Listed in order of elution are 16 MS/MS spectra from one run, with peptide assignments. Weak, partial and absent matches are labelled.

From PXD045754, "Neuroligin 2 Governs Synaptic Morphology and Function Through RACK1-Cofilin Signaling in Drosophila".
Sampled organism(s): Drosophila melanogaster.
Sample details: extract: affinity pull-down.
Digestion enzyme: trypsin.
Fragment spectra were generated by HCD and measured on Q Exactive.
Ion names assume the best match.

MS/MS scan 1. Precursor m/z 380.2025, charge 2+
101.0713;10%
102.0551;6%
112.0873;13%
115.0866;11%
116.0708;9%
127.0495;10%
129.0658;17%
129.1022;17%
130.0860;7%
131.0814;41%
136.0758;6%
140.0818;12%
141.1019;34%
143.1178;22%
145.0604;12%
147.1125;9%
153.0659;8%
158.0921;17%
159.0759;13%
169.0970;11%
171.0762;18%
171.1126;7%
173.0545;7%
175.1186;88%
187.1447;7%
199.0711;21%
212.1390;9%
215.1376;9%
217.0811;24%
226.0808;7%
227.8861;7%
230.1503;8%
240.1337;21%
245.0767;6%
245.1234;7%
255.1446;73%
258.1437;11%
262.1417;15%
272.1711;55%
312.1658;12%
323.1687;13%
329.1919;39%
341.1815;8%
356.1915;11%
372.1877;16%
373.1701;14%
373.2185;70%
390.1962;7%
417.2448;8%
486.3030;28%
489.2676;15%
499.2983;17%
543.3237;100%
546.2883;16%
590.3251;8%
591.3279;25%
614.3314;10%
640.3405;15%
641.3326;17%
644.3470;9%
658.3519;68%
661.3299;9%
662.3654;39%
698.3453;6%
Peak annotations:
175.1186 → y1
272.1711 → y2
658.3519 → y6
158.0921 → y1-NH3
255.1446 → y2-NH3
640.3405 → y6-H2O
641.3326 → y6-NH3
171.0762 → b2-H2O
102.0551 → imm E
112.0873 → imm R-NH3
Assignment: TSEAVPR
Reliability: 0.50
Could also be: another sequence or form [0.50]
Precursor neutral mass: 758.390 Da

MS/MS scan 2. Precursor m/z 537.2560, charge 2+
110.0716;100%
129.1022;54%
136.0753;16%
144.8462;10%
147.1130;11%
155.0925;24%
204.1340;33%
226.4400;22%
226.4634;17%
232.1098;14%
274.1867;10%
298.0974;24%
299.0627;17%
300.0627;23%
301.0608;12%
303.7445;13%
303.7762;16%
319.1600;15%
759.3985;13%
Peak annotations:
147.1130 → y1
204.1340 → y2
319.1600 → y3
298.0974 → b2
129.1022 → y1-H2O
759.3985 → y8-NH3
110.0716 → imm H
Assignment: HC[Carbamidomethyl]VTGSLDGK
Reliability: 0.80
Could also be: another sequence or form [0.20]
Precursor neutral mass: 1072.497 Da

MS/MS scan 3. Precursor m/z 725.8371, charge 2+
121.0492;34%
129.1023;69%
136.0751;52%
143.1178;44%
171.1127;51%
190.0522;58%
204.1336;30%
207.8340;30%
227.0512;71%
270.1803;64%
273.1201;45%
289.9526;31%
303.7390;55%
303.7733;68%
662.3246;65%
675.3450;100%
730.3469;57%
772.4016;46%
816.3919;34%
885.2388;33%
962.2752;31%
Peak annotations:
204.1336 → y2
675.3450 → y6
772.4016 → y7
273.1201 → b3
129.1023 → y1-H2O
136.0751 → imm Y
Assignment: TGNYNEPPPNYGK
Reliability: 0.85
Could also be: another sequence or form [0.15]
Precursor neutral mass: 1449.660 Da

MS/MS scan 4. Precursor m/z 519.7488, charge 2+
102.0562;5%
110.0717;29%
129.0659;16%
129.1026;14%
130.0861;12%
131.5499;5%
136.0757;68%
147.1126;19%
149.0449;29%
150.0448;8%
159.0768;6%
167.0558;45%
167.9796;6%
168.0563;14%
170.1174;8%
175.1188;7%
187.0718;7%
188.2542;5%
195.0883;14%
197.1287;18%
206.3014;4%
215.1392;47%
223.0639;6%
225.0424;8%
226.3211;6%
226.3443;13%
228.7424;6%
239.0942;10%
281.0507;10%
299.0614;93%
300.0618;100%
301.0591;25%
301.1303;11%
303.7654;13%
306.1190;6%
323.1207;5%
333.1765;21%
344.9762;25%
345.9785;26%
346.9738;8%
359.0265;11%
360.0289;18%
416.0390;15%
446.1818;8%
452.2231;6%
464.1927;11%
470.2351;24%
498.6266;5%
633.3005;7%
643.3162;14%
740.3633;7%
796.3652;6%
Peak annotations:
147.1126 → y1
333.1765 → y3
470.2351 → y4
633.3005 → y5
796.3652 → y6
129.1026 → y1-H2O
130.0861 → y1-NH3
452.2231 → y4-H2O
102.0562 → a1
215.1392 → a2
464.1927 → internal-YYH
110.0717 → imm H
136.0757 → imm Y
Assignment: EIYYHGEK
Reliability: 0.90
Could also be: none
Precursor neutral mass: 1037.483 Da

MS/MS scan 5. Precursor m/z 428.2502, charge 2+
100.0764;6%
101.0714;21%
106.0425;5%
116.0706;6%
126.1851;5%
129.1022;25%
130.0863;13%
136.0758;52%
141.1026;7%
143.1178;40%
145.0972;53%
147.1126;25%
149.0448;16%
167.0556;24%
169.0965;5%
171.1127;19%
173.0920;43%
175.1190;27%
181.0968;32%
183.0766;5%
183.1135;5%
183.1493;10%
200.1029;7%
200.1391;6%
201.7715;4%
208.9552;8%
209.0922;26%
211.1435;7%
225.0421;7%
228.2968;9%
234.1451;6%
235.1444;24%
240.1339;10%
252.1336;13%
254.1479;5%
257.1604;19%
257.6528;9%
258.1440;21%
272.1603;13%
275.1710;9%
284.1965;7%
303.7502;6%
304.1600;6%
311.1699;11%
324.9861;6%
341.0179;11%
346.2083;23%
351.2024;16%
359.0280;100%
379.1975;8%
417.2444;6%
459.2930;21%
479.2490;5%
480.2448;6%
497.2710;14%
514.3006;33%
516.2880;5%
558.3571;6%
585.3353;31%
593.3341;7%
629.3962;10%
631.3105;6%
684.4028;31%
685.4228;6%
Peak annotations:
147.1126 → y1
275.1710 → y2
346.2083 → y3
459.2930 → y4
558.3571 → y5
629.3962 → y6
129.1022 → y1-H2O
130.0863 → y1-NH3
257.1604 → y2-H2O
258.1440 → y2-NH3
209.0922 → b2-H2O
379.1975 → b4-H2O
101.0714 → imm Q
Assignment: EPAVLAQK
Reliability: 0.98
Could also be: none
Precursor neutral mass: 854.486 Da

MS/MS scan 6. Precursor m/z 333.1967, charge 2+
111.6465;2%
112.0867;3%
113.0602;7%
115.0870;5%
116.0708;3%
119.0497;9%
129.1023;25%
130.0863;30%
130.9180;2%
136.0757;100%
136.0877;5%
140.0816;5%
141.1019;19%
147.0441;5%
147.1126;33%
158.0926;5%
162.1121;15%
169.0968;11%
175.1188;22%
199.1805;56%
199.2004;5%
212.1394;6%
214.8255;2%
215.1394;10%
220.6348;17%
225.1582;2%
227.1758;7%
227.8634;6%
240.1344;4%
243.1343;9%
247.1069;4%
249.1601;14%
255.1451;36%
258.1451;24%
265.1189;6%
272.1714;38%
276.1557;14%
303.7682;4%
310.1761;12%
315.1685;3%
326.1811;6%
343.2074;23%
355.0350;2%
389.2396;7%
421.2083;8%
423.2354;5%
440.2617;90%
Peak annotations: -
Assignment: none found
Precursor neutral mass: 664.379 Da

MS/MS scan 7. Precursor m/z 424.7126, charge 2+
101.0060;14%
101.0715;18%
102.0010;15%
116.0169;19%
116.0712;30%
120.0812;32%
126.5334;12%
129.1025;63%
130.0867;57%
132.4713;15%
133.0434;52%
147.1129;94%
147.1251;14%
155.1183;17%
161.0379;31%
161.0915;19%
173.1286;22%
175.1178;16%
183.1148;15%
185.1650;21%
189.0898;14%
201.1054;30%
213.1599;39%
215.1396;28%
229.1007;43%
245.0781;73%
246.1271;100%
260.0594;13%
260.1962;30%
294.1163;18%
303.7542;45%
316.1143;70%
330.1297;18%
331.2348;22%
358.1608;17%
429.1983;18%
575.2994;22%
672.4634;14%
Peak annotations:
147.1129 → y1
260.1962 → y2
331.2348 → y3
575.2994 → y5
129.1025 → y1-H2O
130.0867 → y1-NH3
133.0434 → a1
246.1271 → a2
316.1143 → internal-DEA
358.1608 → internal-LDE
429.1983 → internal-LDEA
Assignment: C[Carbamidomethyl]LDEALK
Reliability: 0.70
Could also be: another sequence or form [0.30]
Precursor neutral mass: 847.411 Da

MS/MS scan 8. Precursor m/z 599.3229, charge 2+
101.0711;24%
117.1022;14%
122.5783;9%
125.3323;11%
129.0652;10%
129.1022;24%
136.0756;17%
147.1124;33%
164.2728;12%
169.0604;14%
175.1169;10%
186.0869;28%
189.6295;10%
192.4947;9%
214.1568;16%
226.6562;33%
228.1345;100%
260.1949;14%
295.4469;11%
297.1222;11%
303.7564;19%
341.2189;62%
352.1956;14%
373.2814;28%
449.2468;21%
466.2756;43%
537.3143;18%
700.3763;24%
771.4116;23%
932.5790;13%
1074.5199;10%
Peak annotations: -
Assignment: unidentified
Precursor neutral mass: 1196.631 Da

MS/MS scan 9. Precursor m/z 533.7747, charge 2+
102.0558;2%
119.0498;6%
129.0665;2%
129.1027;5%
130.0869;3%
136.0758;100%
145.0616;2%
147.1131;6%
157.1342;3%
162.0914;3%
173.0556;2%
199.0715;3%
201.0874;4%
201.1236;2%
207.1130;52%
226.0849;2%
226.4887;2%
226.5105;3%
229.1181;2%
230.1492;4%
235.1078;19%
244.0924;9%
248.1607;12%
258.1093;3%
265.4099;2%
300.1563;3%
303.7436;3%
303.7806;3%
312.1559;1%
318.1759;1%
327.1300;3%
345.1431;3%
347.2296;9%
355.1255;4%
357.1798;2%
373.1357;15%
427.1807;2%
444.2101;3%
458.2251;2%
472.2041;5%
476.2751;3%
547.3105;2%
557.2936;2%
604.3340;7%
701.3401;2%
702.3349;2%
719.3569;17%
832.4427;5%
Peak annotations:
147.1131 → y1
248.1607 → y2
476.2751 → y4
604.3340 → y5
229.1181 → b2
129.1027 → y1-H2O
130.0869 → y1-NH3
230.1492 → y2-H2O
201.1236 → a2
102.0558 → imm E
Assignment: VESFQDLTK
Reliability: 0.80
Could also be: another sequence or form [0.20]
Precursor neutral mass: 1065.535 Da

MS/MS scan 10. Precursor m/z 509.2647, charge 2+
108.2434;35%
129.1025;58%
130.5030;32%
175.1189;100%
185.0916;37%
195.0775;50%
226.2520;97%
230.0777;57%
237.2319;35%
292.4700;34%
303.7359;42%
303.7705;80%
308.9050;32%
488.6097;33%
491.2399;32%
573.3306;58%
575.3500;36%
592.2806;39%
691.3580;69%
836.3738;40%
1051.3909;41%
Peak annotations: -
Assignment: none found
Precursor neutral mass: 1016.515 Da

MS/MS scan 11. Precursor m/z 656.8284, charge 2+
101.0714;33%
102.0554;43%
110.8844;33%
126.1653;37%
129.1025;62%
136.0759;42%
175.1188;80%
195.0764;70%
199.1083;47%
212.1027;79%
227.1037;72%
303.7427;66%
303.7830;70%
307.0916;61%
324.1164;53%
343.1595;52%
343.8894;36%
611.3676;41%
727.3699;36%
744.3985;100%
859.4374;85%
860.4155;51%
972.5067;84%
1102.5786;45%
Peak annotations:
175.1188 → y1
744.3985 → y6
972.5067 → y8
212.1027 → b2
727.3699 → y6-NH3
195.0764 → b2-NH3
324.1164 → b3-NH3
199.1083 → internal-PE-CO
227.1037 → internal-PE
343.1595 → internal-IDN
102.0554 → imm E
Assignment: NPEIDNLVNER
Reliability: 0.95
Could also be: none
Precursor neutral mass: 1311.642 Da

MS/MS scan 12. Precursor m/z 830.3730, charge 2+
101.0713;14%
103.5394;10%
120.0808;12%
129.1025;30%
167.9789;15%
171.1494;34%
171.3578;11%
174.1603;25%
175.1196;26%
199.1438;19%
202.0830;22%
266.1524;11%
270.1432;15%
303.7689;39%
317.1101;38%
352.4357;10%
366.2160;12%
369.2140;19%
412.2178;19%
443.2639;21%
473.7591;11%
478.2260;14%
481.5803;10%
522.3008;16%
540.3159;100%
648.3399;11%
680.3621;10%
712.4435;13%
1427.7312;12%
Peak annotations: -
Assignment: unassigned
Precursor neutral mass: 1658.731 Da

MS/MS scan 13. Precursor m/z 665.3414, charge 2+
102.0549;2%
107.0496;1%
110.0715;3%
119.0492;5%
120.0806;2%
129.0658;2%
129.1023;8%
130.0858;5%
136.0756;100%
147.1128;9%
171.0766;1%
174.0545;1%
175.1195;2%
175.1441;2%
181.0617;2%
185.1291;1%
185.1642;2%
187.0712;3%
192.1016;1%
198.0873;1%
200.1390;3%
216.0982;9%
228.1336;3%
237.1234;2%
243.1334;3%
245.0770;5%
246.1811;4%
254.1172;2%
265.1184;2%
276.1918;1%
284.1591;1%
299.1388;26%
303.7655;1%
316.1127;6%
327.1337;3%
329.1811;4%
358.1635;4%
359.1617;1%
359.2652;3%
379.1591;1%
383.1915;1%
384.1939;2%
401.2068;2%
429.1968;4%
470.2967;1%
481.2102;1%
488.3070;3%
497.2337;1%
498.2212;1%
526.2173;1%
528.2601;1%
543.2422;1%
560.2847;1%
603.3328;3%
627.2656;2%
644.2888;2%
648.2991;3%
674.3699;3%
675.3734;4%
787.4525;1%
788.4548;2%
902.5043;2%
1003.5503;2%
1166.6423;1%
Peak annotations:
147.1128 → y1
246.1811 → y2
359.2652 → y3
488.3070 → y4
603.3328 → y5
674.3699 → y6
787.4525 → y7
327.1337 → b2
129.1023 → y1-H2O
130.0858 → y1-NH3
470.2967 → y4-H2O
299.1388 → a2
185.1291 → internal-LA
187.0712 → internal-AD
198.0873 → internal-TN-H2O
200.1390 → internal-NL-CO
216.0982 → internal-TN
228.1336 → internal-NL
237.1234 → internal-YT-CO
243.1334 → internal-EL
245.0770 → internal-DE
265.1184 → internal-YT
316.1127 → internal-ADE
329.1811 → internal-TNL
358.1635 → internal-DEL
379.1591 → internal-YTN
429.1968 → internal-LADE
102.0549 → imm E
136.0756 → imm Y
675.3734 → y6 iso1
788.4548 → y7 iso1
Assignment: YYTNLADELVK as its M+1 isotope
Reliability: 0.90
Could also be: none
Precursor neutral mass: 1328.668 Da (M+1 peak)

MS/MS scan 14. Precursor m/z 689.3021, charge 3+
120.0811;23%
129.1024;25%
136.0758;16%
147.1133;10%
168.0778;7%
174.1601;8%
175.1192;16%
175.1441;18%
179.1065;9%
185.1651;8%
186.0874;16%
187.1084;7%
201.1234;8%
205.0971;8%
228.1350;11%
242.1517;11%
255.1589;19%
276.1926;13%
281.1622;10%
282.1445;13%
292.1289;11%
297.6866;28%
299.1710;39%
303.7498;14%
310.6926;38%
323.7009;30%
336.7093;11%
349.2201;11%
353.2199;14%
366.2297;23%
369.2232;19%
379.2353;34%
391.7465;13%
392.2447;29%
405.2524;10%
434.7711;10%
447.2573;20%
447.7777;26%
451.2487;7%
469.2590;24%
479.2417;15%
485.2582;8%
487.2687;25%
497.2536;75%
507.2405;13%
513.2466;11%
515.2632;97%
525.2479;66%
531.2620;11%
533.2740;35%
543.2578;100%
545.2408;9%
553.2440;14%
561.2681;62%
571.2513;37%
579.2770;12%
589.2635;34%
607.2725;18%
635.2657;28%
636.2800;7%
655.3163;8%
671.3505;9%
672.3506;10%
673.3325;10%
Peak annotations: -
Assignment: unknown
Precursor neutral mass: 2064.884 Da

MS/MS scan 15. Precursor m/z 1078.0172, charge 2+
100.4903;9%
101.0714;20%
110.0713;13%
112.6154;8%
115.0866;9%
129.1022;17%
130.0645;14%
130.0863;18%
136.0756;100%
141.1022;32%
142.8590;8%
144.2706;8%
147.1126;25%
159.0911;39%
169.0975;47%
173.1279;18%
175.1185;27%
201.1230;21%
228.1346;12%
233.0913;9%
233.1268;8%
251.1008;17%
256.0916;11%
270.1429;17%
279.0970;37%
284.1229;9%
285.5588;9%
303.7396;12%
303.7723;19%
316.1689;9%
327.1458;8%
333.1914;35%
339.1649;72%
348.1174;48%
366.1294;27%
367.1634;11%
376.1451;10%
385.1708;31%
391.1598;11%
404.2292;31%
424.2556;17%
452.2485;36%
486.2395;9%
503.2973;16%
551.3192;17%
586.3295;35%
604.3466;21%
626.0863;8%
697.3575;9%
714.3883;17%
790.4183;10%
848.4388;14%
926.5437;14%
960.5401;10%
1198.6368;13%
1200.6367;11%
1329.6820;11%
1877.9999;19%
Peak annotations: -
Assignment: no confident match
Precursor neutral mass: 2154.020 Da

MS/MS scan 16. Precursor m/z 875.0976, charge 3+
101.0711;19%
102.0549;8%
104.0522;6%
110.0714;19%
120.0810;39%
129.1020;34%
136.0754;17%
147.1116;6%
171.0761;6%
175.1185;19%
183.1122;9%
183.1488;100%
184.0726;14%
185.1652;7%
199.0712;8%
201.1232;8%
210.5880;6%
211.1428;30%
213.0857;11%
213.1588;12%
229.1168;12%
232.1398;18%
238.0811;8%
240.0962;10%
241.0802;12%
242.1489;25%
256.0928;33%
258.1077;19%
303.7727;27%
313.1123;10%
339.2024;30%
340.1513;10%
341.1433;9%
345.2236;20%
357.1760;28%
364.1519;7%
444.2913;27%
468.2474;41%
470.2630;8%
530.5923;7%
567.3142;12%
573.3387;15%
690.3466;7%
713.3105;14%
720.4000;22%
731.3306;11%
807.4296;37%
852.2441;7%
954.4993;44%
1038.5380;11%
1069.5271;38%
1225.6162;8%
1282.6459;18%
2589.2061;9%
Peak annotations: -
Assignment: unidentified
Precursor neutral mass: 2622.271 Da